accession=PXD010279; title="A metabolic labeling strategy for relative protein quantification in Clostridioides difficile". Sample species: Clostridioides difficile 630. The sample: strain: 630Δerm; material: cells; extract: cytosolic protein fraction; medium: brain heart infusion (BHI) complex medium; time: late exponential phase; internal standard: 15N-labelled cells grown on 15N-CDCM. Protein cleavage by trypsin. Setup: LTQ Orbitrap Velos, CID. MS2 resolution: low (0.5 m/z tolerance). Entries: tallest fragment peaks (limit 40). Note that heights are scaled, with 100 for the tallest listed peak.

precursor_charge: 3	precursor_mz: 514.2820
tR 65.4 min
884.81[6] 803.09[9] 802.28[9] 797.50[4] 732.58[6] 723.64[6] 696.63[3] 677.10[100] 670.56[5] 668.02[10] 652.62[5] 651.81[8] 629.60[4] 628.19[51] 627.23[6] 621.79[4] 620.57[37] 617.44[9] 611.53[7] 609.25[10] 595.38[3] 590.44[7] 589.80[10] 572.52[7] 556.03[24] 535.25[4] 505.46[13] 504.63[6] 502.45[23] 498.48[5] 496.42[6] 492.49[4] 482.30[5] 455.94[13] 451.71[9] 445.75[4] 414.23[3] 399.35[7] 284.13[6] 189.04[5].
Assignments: [(189.04, "b2"), (284.13, "b3-18"), (399.35, "y8^2+"), (451.71, "y13^3+"), (455.94, "y9^2+"), (505.46, "y10^2+"), (556.03, "y11^2+"), (620.57, "y12^2+"), (668.02, "y13-18^2+"), (677.10, "y13^2+"), (797.50, "y8")]
Leading candidate: STLETVLTNLHAGGK
Estimated confidence: 0.99
Modified residues: none
Formula: C66H113N19O23
Calculated mass: 1539.8257 Da
Precursor error: -1.0 ppm
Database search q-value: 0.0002
From protein: DNA gyrase subunit B (gyrB, Q18C89)
Order not fixed by the main ion series: S1-T2, T8-K15